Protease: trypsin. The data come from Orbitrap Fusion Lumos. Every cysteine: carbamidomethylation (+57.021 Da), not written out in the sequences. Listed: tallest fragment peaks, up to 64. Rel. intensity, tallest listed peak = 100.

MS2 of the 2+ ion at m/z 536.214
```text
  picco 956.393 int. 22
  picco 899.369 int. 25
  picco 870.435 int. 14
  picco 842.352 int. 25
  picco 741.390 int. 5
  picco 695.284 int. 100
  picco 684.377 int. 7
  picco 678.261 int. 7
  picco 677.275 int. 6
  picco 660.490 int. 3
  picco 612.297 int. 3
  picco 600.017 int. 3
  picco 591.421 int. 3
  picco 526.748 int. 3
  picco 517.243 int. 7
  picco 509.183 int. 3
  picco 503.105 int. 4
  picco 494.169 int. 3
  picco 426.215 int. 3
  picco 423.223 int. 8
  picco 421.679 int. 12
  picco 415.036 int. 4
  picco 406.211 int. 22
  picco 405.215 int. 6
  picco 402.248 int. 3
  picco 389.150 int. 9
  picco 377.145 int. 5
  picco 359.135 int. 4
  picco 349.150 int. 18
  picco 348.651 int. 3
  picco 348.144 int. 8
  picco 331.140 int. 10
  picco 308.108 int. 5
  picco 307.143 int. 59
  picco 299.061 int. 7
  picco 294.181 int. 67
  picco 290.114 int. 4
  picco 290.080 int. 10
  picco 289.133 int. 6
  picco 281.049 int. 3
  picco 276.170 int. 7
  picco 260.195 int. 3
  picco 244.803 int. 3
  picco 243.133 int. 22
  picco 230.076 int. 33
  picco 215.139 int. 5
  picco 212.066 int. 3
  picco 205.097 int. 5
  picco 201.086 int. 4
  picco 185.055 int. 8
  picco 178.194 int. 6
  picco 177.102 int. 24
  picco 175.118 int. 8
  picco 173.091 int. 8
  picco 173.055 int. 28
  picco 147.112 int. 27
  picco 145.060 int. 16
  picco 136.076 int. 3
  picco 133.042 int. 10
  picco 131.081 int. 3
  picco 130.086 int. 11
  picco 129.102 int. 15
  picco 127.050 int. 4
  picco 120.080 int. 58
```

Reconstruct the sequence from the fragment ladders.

In neutral form, the 2+ precursor at m/z 536.214 has a mass of 1070.413 Da.

Take water plus a proton (19.018) as the start and read the y series from the C-terminus:
y1 147.112: +128.094 = K
y2 307.143: +160.031 = C(+57.02)
y3 406.211: +99.068 = V
y5 695.284: +289.073 = a mass that would fit C(+57.02) + E
y6 842.352: +147.068 = F
y7 899.369: +57.017 = G
y8 956.393: +57.024 = G
Between the last y ion and the whole peptide (MH+): 115.03 = D

b series, N-terminal end first, starting from the mass of a proton (1.007):
b2 173.055: +172.048 = a mass that would fit D + G
b3 230.076: +57.021 = G
b4 377.145: +147.069 = F

Sequence with mass gaps: DGGF<gap 289.073>VCK.

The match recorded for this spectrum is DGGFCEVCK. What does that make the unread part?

289.073 Da is C[Carbamidomethyl]E, whose residues add up to 289.073.
The whole peptide comes to 1070.416 Da, against 1070.413 measured.

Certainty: very high
Assignments: 147.112 [y1], 307.143 [y2], 406.211 [y3], 695.284 [y5], 348.144 [y5^2+], 842.352 [y6], 421.679 [y6^2+], 899.369 [y7], 956.393 [y8], 173.055 [b2], 230.076 [b3], 377.145 [b4], 129.102 [y1-H2O], 130.086 [y1-NH3], 289.133 [y2-H2O], 290.114 [y2-NH3], 517.243 [y4-H2O], 677.275 [y5-H2O], 678.261 [y5-NH3], 212.066 [b3-H2O], 359.135 [b4-H2O], 145.060 [a2], 349.150 [a4], 177.102 [internal GF-CO], 205.097 [internal GF], 290.080 [internal CE], 308.108 [internal FC], 389.150 [internal CEV], 494.169 [internal GFCE], 120.080 [F immonium], 133.042 [C(cam) immonium]